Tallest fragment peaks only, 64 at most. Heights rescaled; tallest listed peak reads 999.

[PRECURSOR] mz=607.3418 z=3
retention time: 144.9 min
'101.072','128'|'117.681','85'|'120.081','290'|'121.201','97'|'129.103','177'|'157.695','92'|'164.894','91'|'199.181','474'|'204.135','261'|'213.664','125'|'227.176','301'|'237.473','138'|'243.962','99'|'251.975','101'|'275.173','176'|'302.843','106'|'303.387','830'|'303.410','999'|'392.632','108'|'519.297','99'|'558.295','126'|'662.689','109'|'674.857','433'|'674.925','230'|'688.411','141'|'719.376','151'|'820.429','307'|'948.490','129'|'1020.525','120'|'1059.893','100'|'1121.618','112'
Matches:
1. ILLSNFLAQTEALMAGK - confident, 99%
Modifications: none | Formula: C82H138N20O24S | Precursor mass error: +6.7 ppm | Explained intensity: 41% | Backbone bonds with an ion: 8 of 16 | Species: Drosophila melanogaster
Labelled peaks: 199.181 [a2], 820.429 [y8], 227.176 [b2], 120.081 [imm. F], 204.135 [y2], 129.103 [y1-H2O], 275.173 [y3], 719.376 [y7], 688.411 [b6], 948.490 [y9], 101.072 [imm. Q], 558.295 [y11-NH3²⁺], 519.297 [y5]

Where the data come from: Species: Drosophila melanogaster. For digestion, trypsin was used. The method of fragmentation was HCD.